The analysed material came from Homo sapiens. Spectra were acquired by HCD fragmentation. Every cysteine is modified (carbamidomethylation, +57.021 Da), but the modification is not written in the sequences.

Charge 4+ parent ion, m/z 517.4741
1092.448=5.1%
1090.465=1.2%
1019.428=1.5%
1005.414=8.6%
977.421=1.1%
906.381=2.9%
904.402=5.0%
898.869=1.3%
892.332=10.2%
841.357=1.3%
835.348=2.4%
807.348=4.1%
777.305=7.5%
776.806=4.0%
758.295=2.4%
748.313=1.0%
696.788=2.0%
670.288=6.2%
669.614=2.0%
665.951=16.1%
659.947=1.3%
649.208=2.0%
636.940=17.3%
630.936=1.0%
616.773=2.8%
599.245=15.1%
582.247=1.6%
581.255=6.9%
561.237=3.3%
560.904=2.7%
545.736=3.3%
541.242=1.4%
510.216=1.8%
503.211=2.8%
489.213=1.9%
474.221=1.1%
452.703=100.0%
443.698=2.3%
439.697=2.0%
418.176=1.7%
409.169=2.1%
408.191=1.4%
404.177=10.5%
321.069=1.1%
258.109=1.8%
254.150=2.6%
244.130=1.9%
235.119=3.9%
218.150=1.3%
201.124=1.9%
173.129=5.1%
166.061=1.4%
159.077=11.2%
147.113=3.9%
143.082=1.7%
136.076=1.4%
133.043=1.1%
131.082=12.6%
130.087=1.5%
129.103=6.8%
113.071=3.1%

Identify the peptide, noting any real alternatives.
(carb)-TLEKCCAAADPHECYAK
Certainty: almost certain, 99%
Alternatives: n/a

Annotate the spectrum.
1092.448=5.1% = unassigned
1090.465=1.2% = y(9)
1019.428=1.5% = y(8)
1005.414=8.6% = unassigned
977.421=1.1% = b(8)
906.381=2.9% = b(7)
904.402=5.0% = y(7)
898.869=1.3% = unassigned
892.332=10.2% = unassigned
841.357=1.3% = unassigned
835.348=2.4% = b(6)
807.348=4.1% = y(6)
777.305=7.5% = unassigned
776.806=4.0% = y(13) 2+
758.295=2.4% = internal PHECYA
748.313=1.0% = unassigned
696.788=2.0% = y(12) 2+
670.288=6.2% = y(5)
669.614=2.0% = unassigned
665.951=16.1% = unassigned
659.947=1.3% = unassigned
649.208=2.0% = unassigned
636.940=17.3% = unassigned
630.936=1.0% = unassigned
616.773=2.8% = y(11) 2+
599.245=15.1% = unassigned
582.247=1.6% = b(10) 2+
581.255=6.9% = y(10) 2+
561.237=3.3% = y(14) 3+ 13C
560.904=2.7% = y(14) 3+
545.736=3.3% = y(9) 2+
541.242=1.4% = y(4)
510.216=1.8% = y(8) 2+
503.211=2.8% = unassigned
489.213=1.9% = b(8) 2+
474.221=1.1% = unassigned
452.703=100.0% = y(7) 2+
443.698=2.3% = y(7)-H2O 2+
439.697=2.0% = unassigned
418.176=1.7% = b(6) 2+
409.169=2.1% = b(6)-H2O 2+
408.191=1.4% = unassigned
404.177=10.5% = y(6) 2+
321.069=1.1% = internal CC
258.109=1.8% = internal AAD
254.150=2.6% = unassigned
244.130=1.9% = unassigned
235.119=3.9% = internal PH
218.150=1.3% = y(2)
201.124=1.9% = y(2)-NH3
173.129=5.1% = unassigned
166.061=1.4% = unassigned
159.077=11.2% = unassigned
147.113=3.9% = y(1)
143.082=1.7% = internal AA
136.076=1.4% = imm(Y)
133.043=1.1% = imm(C(cam))
131.082=12.6% = unassigned
130.087=1.5% = y(1)-NH3
129.103=6.8% = y(1)-H2O
113.071=3.1% = unassigned

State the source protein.
Albumin (ALB, P02768), residues 380 to 396.

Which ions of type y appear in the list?
y1, y2, y4, y5, y6, y7, y8, y9, y10, y11, y12, y13 and y14.

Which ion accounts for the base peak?
Assignment for m/z 452.703: y(7) 2+, i.e. the last 7 residues (PHECYAK), charge 2+.